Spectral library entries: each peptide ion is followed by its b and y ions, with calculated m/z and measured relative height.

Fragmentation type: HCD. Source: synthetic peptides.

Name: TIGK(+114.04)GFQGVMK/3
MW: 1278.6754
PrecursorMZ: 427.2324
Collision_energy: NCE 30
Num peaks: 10
147.113 47 y1
215.139 29 b2
278.153 37 y2
377.222 7 y3
434.243 38 y4
504.768 22 y8++
533.279 21 y9++
562.302 16 y5
709.370 10 y6
766.392 100 y7

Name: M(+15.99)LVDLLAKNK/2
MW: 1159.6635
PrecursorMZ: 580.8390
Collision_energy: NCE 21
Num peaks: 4
261.127 50 b2
360.195 100 b3
801.483 100 y7
900.551 100 y8

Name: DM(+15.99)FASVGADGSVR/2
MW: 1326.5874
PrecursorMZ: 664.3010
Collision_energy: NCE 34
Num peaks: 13
175.119 16 y1
263.070 100 b2
274.187 3 y2
410.138 42 b3
418.241 68 y4
481.175 6 b4
533.268 9 y5
604.305 10 y6
661.326 88 y7
760.395 35 y8
847.427 84 y9
918.464 52 y10
1065.532 50 y11

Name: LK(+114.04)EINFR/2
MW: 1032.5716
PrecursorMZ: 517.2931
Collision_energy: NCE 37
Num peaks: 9
175.119 11 y1
322.187 7 y2
356.229 2 b2
436.230 17 y3
460.751 6 y6++
485.272 6 b3
549.314 38 y4
678.357 100 y5
920.495 26 y6

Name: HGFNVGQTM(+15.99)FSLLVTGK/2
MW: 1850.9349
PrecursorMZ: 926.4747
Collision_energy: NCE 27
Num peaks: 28
147.113 12 y1
195.088 50 b2
204.134 38 y2
305.182 100 y3
342.156 25 b3
404.250 44 y4
456.199 25 b4
517.334 25 y5
555.267 56 b5
568.253 6 b10++
611.769 12 b11++
612.289 12 b6
630.419 6 y6
717.451 12 y7
724.853 12 b13++
740.347 19 b7
864.519 6 y8
988.431 6 b9
1112.602 12 y10
1135.499 6 b10
1222.531 6 b11
1297.682 38 y12
1335.615 19 b12
1396.750 6 y13
1448.699 19 b13
1510.793 6 y14
1547.767 19 b14
1657.862 6 y15

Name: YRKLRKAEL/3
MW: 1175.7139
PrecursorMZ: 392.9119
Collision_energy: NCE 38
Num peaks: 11
132.102 96 y1
320.172 28 b2
359.230 70 b5++
423.277 100 b6++
429.282 6 y7++
448.267 24 b3
458.796 42 b7++
523.317 41 b8++
561.351 9 b4
616.378 12 y5
717.452 26 b5

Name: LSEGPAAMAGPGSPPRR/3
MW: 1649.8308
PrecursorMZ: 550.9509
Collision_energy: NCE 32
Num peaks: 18
175.119 7 y1
201.123 19 b2
383.720 4 y7++
387.187 2 b4
412.230 9 y8++
447.749 16 y9++
513.269 29 y10++
525.326 3 y4
548.788 30 y11++
584.306 16 y12++
632.833 59 y13++
661.343 100 y14++
669.379 1 y6
725.865 71 y15++
766.432 2 y7
769.381 82 y16++
823.453 3 y8
894.490 2 y9

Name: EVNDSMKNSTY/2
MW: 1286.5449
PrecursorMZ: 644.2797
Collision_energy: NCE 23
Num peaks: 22
182.081 100 y1
229.118 38 b2
283.129 39 y2
343.161 9 b3
370.161 4 y3
458.188 9 b4
459.703 2 b8++
484.204 4 y4
503.219 8 b9++
530.224 19 y9++
553.743 22 b10++
579.758 4 y10++
612.299 32 y5
676.261 7 b6
743.339 23 y6
804.356 3 b7
830.371 30 y7
918.399 8 b8
945.398 22 y8
1005.431 18 b9
1059.441 61 y9
1106.478 28 b10

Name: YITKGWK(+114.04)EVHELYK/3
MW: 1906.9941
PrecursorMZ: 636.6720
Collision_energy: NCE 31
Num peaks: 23
147.113 18 y1
212.134 3 y3++
277.155 19 b2
310.176 20 y2
345.184 5 y5++
378.202 3 b3
394.719 4 y6++
423.260 8 y3
552.303 10 y4
580.309 10 y8++
673.349 6 y9++
689.362 17 y5
701.859 31 y10++
743.378 21 b11++
765.907 20 y11++
788.430 12 y6
799.920 15 b12++
816.431 100 y12++
872.973 19 y13++
881.452 5 b13++
917.473 11 y7
1159.611 5 y8
1402.711 7 y10